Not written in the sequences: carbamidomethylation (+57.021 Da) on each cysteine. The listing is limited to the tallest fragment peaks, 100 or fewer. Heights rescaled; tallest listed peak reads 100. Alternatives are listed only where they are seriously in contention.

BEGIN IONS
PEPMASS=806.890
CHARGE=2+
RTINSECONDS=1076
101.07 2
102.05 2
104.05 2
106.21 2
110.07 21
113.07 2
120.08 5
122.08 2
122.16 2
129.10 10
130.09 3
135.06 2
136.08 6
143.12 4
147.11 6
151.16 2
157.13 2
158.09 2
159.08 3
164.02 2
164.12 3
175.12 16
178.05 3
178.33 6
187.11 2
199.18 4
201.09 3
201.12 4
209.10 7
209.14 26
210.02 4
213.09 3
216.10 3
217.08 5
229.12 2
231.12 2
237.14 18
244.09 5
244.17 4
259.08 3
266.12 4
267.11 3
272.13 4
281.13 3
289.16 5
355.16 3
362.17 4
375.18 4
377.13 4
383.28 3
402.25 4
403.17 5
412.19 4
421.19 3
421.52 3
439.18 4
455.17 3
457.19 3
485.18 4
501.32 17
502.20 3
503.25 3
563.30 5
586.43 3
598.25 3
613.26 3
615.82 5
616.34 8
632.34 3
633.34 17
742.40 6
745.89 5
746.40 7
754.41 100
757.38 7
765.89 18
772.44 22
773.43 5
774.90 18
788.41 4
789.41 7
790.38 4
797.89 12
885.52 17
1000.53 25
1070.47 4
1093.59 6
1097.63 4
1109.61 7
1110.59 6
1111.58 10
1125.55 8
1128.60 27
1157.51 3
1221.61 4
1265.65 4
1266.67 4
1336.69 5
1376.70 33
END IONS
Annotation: 175.12: y1 +R | 289.16: y2 +N | 402.25: y3 +L | 501.32: y4 +V | 616.34: y5 +D | 772.44: y7 +GV | 885.52: y8 +I | 1000.53: y9 +D | 1128.60: y10 +Q | 1265.65: y11 +H | 633.34: y11²⁺ | 1336.69: y12 +A | 485.18: b4 | 421.19: b7²⁺ +QDI | 158.09: y1-NH3 | 754.41: y7-H2O | 1110.59: y10-H2O | 1111.58: y10-NH3 | 213.09: b2-CH4SO | 259.08: b2-H2O | 102.05: a1 | 457.19: a4 | 774.90: prec-CH4SO²⁺ | 797.89: prec-H2O²⁺ | 201.12: internal-DI-CO | 209.10: internal-AH | 216.10: internal-QD-CO | 229.12: internal-DI | 244.09: internal-QD | 266.12: internal-HQ | 272.13: internal-GVD | 101.07: Q immonium | 104.05: M immonium | 110.07: H immonium
Peptide matches:
1. EM(ox)AHQDIGVDVLNR, almost certain
Modified residues: oxidation on M2; Theoretical neutral mass: 1611.7675 Da; Backbone bonds with an ion: 11 of 13; Protein: Translation initiation factor IF-3 (infC, O68844); Residues: 138-151; Taxon: Vibrio cholerae; Precursor neutral mass: 1611.765 Da

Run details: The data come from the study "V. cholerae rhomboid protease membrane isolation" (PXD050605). Sample species: Vibrio cholerae O1 biovar El Tor str. N16961. Sample conditions: strain: N16961; material: membrane fraction; fraction: gel band 10. Cleaved with trypsin. Measured on Orbitrap Fusion Lumos.